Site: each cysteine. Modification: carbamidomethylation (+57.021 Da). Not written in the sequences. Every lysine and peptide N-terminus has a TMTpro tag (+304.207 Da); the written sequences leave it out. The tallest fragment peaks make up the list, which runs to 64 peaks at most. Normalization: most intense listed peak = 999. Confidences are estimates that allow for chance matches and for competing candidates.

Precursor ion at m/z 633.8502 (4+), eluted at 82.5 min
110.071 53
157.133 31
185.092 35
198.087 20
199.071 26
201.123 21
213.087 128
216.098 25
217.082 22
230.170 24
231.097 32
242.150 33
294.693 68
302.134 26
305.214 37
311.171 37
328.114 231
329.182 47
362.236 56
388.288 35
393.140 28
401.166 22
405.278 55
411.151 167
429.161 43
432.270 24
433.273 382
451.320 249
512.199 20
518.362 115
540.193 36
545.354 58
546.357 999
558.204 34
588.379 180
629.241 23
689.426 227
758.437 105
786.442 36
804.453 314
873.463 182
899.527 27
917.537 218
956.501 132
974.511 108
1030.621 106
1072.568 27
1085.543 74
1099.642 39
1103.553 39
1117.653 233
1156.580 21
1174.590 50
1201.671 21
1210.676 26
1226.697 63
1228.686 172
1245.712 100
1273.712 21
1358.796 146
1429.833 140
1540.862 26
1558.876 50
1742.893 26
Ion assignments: b3 546.357 | b2 433.273 | y4 804.453 | y1 451.320 | y7 1117.653 | internal PDD 328.114 | y3 689.426 | y5 917.537 | b6 873.463 | y2 588.379 | y8-17 1228.686 | y9 1358.796 | y10 1429.833 | b7-18 956.501 | internal PD 213.087 | a3 518.362 | b7 974.511 | y6 1030.621 | b5 758.437 | y8 1245.712 | b8-18 1085.543 | y2^2+ 294.693 | b1 362.236 | a2 405.278 | immonium H 110.071 | y11 1558.876 | b9 1174.590 | internal LQS 329.182 | internal PDDT 429.161 | y7-18 1099.642 | b8 1103.553 | cleaved tag 305.214 | internal LQS-18 311.171 | y4-18 786.442 | internal PD-28 185.092 | internal PDDTE 558.204 | internal LQ 242.150 | internal TE 231.097 | y5-18 899.527 | internal DT-18 199.071 | internal TEA 302.134 | y11-18 1540.862 | internal QS 216.098 | internal PDDTEA 629.241 | internal DT 217.082 | internal SL 201.123 | b9-18 1156.580 | internal QS-18 198.087
ID: GALPDDTEALQSLIDTHK, 99%
Modified residues: only the fixed ones | Molecular formula: C98[13C]14H184N24[15N]4O37 | Precursor error: -0.4 ppm | Intensity explained: 90% | Backbone bonds with an ion: 16 of 17 | Protein's organism: Rattus norvegicus | Observed mass: 2531.372 Da

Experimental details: The sample was taken from Rattus norvegicus. Conditions of this sample: material: hippocampus; time: young adult (8 weeks old at start); tmt mix: ethanol gavage and water gavage rats; fraction: 21. The peptides come from proteins digested with trypsin. Measured on Q Exactive HF.